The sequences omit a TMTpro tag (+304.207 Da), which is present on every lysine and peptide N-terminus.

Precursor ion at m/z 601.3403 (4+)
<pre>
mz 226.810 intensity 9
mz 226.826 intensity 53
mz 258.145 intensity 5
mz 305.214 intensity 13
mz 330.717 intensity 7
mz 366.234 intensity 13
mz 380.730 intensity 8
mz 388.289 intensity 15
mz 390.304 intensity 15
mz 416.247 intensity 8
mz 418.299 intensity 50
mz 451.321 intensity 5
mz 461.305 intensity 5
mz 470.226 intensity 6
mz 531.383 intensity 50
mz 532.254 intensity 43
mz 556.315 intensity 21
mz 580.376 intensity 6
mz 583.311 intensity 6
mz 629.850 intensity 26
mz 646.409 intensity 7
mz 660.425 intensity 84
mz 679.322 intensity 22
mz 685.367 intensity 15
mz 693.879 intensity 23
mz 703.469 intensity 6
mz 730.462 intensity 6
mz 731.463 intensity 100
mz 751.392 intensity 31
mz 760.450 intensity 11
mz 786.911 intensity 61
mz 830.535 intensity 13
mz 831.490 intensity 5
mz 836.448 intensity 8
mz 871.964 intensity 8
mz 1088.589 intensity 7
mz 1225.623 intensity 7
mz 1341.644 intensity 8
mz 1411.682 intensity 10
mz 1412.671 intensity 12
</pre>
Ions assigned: [(532.254, "y4"), (679.322, "y5"), (556.315, "y6(2+)"), (629.850, "y7(2+)"), (693.879, "y8(2+)"), (751.392, "y9(2+)"), (786.911, "y10(2+)"), (836.448, "y11(2+)"), (871.964, "y12(2+)"), (418.299, "b1"), (531.383, "b2"), (660.425, "b3"), (731.463, "b4"), (830.535, "b5"), (685.367, "y8-NH3(2+)"), (390.304, "a1"), (703.469, "a4"), (580.376, "FK internal"), (305.214, "intact tag")]
Proposed sequence: IIEAVADQFKFPMER [almost certain]
Modifications: only the fixed ones; Elemental formula: C98[13C]14H178N22[15N]4O29S; Monoisotopic mass: 2401.3325 Da; Backbone bonds with an ion: 11 of 14; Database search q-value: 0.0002; Protein: Beta-ketoacyl-[acyl-carrier-protein] synthase III (fabH, A0A150WE27); Position in protein: 264-278; Observed mass: 2401.332 Da; Residues the ladder does not order: P12-R15

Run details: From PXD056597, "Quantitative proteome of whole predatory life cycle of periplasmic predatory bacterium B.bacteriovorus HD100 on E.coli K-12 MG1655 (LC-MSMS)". The sample was prepared from Bdellovibrio bacteriovorus HD100. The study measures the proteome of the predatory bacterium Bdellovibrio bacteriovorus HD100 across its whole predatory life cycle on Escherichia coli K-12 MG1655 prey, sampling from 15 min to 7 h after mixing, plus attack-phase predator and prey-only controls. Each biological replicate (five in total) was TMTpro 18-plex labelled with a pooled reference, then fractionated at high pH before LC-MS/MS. Sample details: strain: HD100 and K-12 MG1655; material: cell pellet; genotype: wild type; medium: Ca/HEPES buffer. Proteolytic enzyme: trypsin. Acquisition was done on Orbitrap Fusion Lumos.